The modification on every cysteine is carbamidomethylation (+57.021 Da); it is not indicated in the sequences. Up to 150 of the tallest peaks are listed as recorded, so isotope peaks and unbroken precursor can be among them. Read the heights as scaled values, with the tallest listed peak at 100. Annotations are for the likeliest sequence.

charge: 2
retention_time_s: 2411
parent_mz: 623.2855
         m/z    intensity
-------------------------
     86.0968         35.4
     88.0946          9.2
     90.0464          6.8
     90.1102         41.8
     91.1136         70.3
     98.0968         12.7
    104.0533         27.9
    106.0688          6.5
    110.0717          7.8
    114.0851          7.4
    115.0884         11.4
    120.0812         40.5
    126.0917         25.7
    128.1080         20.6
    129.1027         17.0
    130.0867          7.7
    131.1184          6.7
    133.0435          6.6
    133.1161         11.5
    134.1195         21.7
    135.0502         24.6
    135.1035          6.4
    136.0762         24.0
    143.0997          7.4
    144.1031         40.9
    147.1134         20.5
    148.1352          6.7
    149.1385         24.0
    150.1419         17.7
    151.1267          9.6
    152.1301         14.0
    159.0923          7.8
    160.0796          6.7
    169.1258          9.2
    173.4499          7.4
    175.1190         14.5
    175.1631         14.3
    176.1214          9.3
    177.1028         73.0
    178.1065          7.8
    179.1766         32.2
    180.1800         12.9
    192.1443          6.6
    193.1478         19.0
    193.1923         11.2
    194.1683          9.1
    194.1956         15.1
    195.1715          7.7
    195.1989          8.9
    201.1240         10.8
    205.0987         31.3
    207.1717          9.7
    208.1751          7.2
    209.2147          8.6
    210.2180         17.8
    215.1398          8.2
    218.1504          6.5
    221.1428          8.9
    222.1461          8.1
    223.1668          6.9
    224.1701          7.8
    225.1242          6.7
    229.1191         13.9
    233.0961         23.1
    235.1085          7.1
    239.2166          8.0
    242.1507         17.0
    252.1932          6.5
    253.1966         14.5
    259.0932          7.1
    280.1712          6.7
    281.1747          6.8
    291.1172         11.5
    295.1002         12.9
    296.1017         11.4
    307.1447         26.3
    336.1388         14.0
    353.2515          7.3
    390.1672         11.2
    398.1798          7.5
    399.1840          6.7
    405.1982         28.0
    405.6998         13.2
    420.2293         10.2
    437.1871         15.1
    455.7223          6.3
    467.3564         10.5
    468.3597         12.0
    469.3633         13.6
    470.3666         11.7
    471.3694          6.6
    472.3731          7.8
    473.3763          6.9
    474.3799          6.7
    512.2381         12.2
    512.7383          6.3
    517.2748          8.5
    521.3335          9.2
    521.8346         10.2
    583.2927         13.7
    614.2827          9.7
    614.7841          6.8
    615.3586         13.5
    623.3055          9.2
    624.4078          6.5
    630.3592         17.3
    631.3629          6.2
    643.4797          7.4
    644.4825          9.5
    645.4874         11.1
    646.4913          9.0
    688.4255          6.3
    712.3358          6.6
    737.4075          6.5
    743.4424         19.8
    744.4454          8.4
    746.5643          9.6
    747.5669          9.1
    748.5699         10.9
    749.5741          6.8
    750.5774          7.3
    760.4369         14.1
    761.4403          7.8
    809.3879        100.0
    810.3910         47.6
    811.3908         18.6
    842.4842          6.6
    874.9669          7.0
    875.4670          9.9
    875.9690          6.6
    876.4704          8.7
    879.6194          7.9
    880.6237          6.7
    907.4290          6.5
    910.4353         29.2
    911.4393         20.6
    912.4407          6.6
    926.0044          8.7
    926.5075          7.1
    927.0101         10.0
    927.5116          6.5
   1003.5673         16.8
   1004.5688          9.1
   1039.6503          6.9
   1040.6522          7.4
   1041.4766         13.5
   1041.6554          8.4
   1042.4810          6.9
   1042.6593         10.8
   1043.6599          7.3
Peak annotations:
86.0968: immonium L/I
104.0533: immonium M
120.0812: immonium F
129.1027: y1-H2O
130.0867: y1-NH3
133.0435: immonium C(cam)
136.0762: immonium Y
147.1134: y1
177.1028: a2
178.1065: a2 isotope
205.0987: b2
307.1447: y2
336.1388: b3
390.1672: int(PEY)
405.1982: y6++
405.6998: y6++ isotope
420.2293: y3
437.1871: b4
455.7223: y7++
512.2381: y8-H2O++
512.7383: y8-H2O++ isotope
583.2927: y4
614.2827: precursor-H2O++
614.7841: precursor-H2O++ isotope
712.3358: y5
809.3879: y6
810.3910: y6 isotope
811.3908: y6 2nd isotope
910.4353: y7
911.4393: y7 isotope
912.4407: y7 2nd isotope
1041.4766: y8
1042.4810: y8 isotope
Rank 1: GFMTPEYICK (prob. 0.99)
Modifications: only the fixed ones
Formula: C56H84N12O16S2
Calculated mass: 1244.5570 Da
Error: -0.4 ppm
Backbone bonds with an ion: 8 of 9

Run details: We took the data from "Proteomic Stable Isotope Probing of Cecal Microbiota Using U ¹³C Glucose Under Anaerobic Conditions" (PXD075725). Experimental condition: organism: mouse cecal microbiota; treatment: 100% U-13C glucose labelling; medium: deoxygenated M9 medium with 0.3 g/L sodium thioglycolate; setting: anaerobic incubation. Digestion of the proteins employed trypsin. Spectra were acquired by HCD fragmentation; the instrument was Orbitrap Fusion Lumos.